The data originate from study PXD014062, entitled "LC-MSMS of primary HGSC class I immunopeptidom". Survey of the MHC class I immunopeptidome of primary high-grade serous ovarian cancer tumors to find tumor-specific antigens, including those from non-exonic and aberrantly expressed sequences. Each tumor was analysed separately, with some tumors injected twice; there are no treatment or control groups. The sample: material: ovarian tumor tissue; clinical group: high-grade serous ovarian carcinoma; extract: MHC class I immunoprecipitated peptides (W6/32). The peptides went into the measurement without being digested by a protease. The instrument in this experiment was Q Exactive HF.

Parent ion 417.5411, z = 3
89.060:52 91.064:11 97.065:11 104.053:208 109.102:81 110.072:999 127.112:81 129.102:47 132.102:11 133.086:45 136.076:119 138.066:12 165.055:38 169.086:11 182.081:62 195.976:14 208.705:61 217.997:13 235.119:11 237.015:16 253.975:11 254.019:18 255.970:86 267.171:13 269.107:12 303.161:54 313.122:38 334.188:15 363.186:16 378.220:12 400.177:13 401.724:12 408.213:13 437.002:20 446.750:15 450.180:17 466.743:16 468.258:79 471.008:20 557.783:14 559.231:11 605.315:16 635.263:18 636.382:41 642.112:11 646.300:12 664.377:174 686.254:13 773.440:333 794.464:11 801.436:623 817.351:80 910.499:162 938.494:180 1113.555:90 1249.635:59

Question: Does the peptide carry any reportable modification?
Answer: Negative.

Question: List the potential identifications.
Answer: HPVRDPVHMY, high, 99%

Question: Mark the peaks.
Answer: 182.081 -> y1+, 313.122 -> y2+, 450.180 -> y3+, 646.300 -> y5+, 1113.555 -> y9+, 235.119 -> b2+, 334.188 -> b3+, 605.315 -> b5+, 303.161 -> b5++, 801.436 -> b7+, 938.494 -> b8+, 773.440 -> a7+, 910.499 -> a8+, 269.107 -> internal HM, 468.258 -> internal PVRD, 664.377 -> internal PVRDPV, 104.053 -> imm M, 110.072 -> imm H, 136.076 -> imm Y

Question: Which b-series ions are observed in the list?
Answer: b2, b3, b5, b7 and b8.

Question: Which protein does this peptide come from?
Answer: Chondroitin sulfate synthase 2 (CHPF, Q8IZ52), residues 325 to 334.

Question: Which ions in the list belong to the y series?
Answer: y1, y2, y3, y5 and y9.

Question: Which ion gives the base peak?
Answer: The peak at m/z 110.072 belongs to imm H, i.e. the immonium ion of histidine.